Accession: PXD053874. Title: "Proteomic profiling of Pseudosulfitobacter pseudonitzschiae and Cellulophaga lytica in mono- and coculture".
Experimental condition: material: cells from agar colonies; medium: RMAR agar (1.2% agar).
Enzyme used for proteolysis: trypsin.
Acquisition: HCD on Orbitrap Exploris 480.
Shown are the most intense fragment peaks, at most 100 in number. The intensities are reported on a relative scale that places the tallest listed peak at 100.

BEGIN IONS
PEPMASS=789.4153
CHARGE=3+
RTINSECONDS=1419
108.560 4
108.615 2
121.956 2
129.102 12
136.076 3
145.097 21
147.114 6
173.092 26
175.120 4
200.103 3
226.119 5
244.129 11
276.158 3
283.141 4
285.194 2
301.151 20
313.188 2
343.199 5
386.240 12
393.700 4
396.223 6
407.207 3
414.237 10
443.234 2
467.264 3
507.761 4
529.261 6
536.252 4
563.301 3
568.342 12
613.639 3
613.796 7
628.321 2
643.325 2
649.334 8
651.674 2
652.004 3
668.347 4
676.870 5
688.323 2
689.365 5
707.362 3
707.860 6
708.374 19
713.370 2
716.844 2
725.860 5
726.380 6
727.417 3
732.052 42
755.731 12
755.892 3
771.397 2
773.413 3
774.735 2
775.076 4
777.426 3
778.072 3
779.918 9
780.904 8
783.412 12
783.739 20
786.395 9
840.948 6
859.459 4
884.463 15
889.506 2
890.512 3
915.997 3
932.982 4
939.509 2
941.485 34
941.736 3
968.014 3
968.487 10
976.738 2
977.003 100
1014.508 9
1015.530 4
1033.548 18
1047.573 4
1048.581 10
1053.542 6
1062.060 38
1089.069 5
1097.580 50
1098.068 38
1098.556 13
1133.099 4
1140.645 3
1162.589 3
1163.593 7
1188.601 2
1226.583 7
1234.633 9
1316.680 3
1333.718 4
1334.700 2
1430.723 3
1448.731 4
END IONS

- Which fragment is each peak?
  175.120 -> y1 +R | 407.207 -> y3 +MT | 536.252 -> y4 +E | 649.334 -> y5 +L | 786.395 -> y6 +H | 393.700 -> y6²⁺ | 443.234 -> y7²⁺ +V | 1014.508 -> y8 +E | 507.761 -> y8²⁺ | 1226.583 -> y10 +PD | 613.796 -> y10²⁺ | 755.892 -> y12²⁺ +RK | 840.948 -> y14²⁺ +LG | 884.463 -> y15²⁺ +S | 941.485 -> y16²⁺ +N | 977.003 -> y17²⁺ +A | 1033.548 -> y18²⁺ +I | 1062.060 -> y19²⁺ +G | 708.374 -> y19³⁺ | 1097.580 -> y20²⁺ +A | 732.052 -> y20³⁺ | 1133.099 -> y21²⁺ +A | 755.731 -> y21³⁺ | 173.092 -> b2 +TA | 244.129 -> b3 +A | 301.151 -> b4 +G | 414.237 -> b5 +I | 1140.645 -> b12 | 676.870 -> b14²⁺ +PD | 859.459 -> b17²⁺ +EVH | 915.997 -> b18²⁺ +L | 932.982 -> y16-NH3²⁺ | 968.487 -> y17-NH3²⁺ | 1053.542 -> y19-NH3²⁺ | 1089.069 -> y20-NH3²⁺ | 226.119 -> b3-H2O | 283.141 -> b4-H2O | 396.223 -> b5-H2O | 467.264 -> b6-H2O | 145.097 -> a2 | 386.240 -> a5 | 783.412 -> p-H2O³⁺ | 783.739 -> p-NH3³⁺ | 200.103 -> int(AAG) | 313.188 -> int(AAGI)

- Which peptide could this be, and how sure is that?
  TAAGIANSLGRKPDEVHLEMTR (confidence 99%)